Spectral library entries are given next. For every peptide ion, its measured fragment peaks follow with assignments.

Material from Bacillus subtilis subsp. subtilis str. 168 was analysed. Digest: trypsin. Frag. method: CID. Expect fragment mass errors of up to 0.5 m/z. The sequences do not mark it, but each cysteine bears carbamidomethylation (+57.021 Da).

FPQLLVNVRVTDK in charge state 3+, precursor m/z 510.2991
217.16	5	a2
226.06	3	?
227.12	1	?
245.13	4	?
339.24	2	?
345.15	3	?
355.36	1	?
373.22	2	?
397.16	1	?
416.45	4	y7++
423.06	14	y11-H2O+++
424.40	1	?
436.89	2	?
445.26	1	?
451.47	5	?
455.62	10	?
458.30	2	a4
459.58	3	?
460.45	2	?
461.42	100	y12+++
462.37	2	?
465.94	13	y8++
467.12	3	?
474.32	1	?
479.10	3	?
479.92	3	?
481.98	3	?
486.33	3	b4
487.59	4	?
488.53	10	?
489.59	3	?
492.28	12	?
493.25	5	?
495.59	4	?
498.23	4	?
499.10	2	?
500.98	22	?
501.73	16	?
522.49	14	y9++
561.06	3	?
570.06	2	?
578.83	17	y10++
579.44	11	?
582.62	2	?
583.81	1	?
588.99	2	?
599.40	3	b5
618.72	4	?
625.23	2	?
634.28	19	?
634.96	7	?
642.27	4	?
643.08	59	y11++
643.88	1	?
647.51	2	?
649.71	1	?
673.72	2	?
685.70	1	?
691.72	31	y12++ or b12++
692.51	6	?
698.67	2	?
701.16	3	?
784.47	1	?
1138.70	1	?
Estimated confidence: 0.99

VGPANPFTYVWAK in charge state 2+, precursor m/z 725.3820
283.16	6	?
297.24	4	a4
394.29	6	?
404.24	10	y3
422.21	22	b5-NH3
423.32	5	b5-NH3 isotope
439.26	11	b5
503.36	8	y4
546.21	5	?
632.62	4	?
633.41	6	?
647.57	85	y11++
648.44	6	?
666.59	9	y5
667.56	5	?
668.54	4	?
676.06	30	y12++
677.01	6	?
681.47	7	?
682.50	8	?
690.33	31	?
694.70	7	?
695.55	8	?
698.58	4	?
699.56	7	?
701.45	5	?
703.76	11	?
704.66	7	?
705.72	5	?
707.66	11	?
708.46	11	?
710.79	11	?
711.73	7	?
714.61	7	?
716.71	13	parent-H2O++
717.49	5	?
765.62	26	?
766.59	4	?
767.47	8	y6
815.34	6	?
850.83	10	?
861.17	6	?
863.37	6	?
866.79	4	?
891.41	31	?
892.25	16	?
895.58	8	?
912.58	6	?
914.66	8	y7
915.56	6	?
948.80	4	?
949.66	14	?
964.75	4	?
973.18	4	?
1007.26	4	?
1011.61	100	y8
1012.61	53	y8 isotope
1013.77	7	?
1029.65	4	b10-NH3
1030.73	6	?
1046.60	5	b10
1125.63	28	y9
1126.74	13	y9 isotope
1303.80	6	b12
Estimated confidence: 0.99

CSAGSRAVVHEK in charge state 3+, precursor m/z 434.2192
129.10	2	?
147.09	2	?
157.02	3	?
203.03	2	?
220.04	7	a2
230.04	2	?
231.08	2	?
248.11	6	b2
258.15	3	y2-H2O
276.20	3	y2
301.17	5	?
319.10	4	b3
320.89	2	?
321.87	3	?
323.00	3	?
323.96	2	?
344.20	2	?
345.76	8	b7++
352.05	3	?
381.15	2	?
385.62	3	?
391.27	4	?
391.96	4	?
395.19	2	?
398.06	18	?
399.05	2	?
407.56	3	?
412.58	3	?
413.61	22	?
414.58	3	?
416.19	9	?
417.13	5	?
418.98	3	?
419.99	2	?
422.45	56	?
425.00	7	?
428.28	19	parent-H2O+++
454.30	2	?
454.90	3	?
463.24	4	?
482.74	3	?
483.36	2	?
491.93	47	y9++
499.27	3	?
504.44	5	?
512.38	7	y4
513.42	8	b10++
518.53	12	y10-H2O++
526.51	2	?
527.51	100	y10++
528.35	3	?
532.48	2	?
553.18	2	?
562.03	6	?
569.07	12	b11-H2O++
571.01	36	y11++
571.94	2	?
575.74	5	?
577.97	19	b11++
579.94	2	?
587.07	11	?
641.63	3	?
642.60	5	?
888.59	2	b9
Estimated confidence: 0.99

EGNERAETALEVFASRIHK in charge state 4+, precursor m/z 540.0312
283.07	2	?
376.01	3	?
384.78	3	?
400.58	6	?
412.35	3	?
426.30	2	?
435.13	6	?
458.07	8	?
458.80	2	?
461.61	10	?
462.33	3	?
470.80	4	?
479.40	8	y8++
482.74	5	?
489.24	5	?
491.46	4	?
495.21	2	?
507.23	3	?
511.96	3	?
513.14	2	?
514.69	4	?
515.53	6	?
517.67	4	?
518.29	5	?
518.89	3	?
522.38	6	?
523.26	3	?
525.05	8	y14+++
525.93	4	?
526.82	32	?
528.29	6	?
531.08	100	?
531.87	5	?
564.58	3	?
568.32	5	?
570.65	2	?
576.77	7	?
588.42	4	?
591.52	4	?
600.32	24	y10++
600.95	12	b11++
603.37	8	?
614.64	4	?
619.39	8	?
620.11	4	?
635.98	14	y11++
639.31	4	?
646.56	2	?
652.25	4	?
652.90	9	?
657.84	3	?
671.03	3	?
677.03	4	?
683.00	7	?
685.74	3	?
686.58	32	y12++
716.14	6	?
717.26	7	?
750.83	4	?
768.26	5	?
786.62	3	?
851.40	3	?
869.45	2	?
940.44	4	?
Estimated confidence: 0.99

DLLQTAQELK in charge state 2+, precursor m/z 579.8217
201.15	13	a2
229.12	21	b2
242.15	6	?
260.26	5	y2
342.12	23	?
389.35	9	y3
400.38	5	?
409.34	5	y7++
448.32	5	?
451.45	5	?
457.00	17	y8-H2O++
465.80	43	y8++
470.27	11	b4
479.39	8	?
480.33	32	?
501.66	5	?
504.56	5	?
517.39	19	y4
521.19	5	?
527.16	17	?
536.48	10	?
540.54	5	?
544.04	13	?
549.06	9	?
551.38	9	?
552.68	18	?
553.42	10	b5-H2O
558.04	31	?
559.02	15	?
559.82	15	?
561.69	21	?
562.44	21	?
565.50	97	?
566.20	5	?
568.19	11	?
569.25	5	?
570.82	100	parent-H2O++
571.47	18	?
588.44	15	y5
605.03	5	?
624.49	5	b6-H2O
642.46	9	b6
663.62	5	?
669.66	20	?
670.57	5	?
672.48	7	y6-NH3
689.49	69	y6
726.16	34	?
727.05	6	?
743.64	4	?
762.54	7	?
780.59	7	?
782.73	5	?
799.56	10	y7-H2O
800.59	6	y7-H2O isotope
806.54	4	?
817.55	60	y7
881.52	4	b8-H2O
899.61	10	b8
912.72	5	y8-H2O
930.59	26	y8
969.67	8	?
994.49	6	b9-H2O
1012.59	25	b9
Estimated confidence: 0.99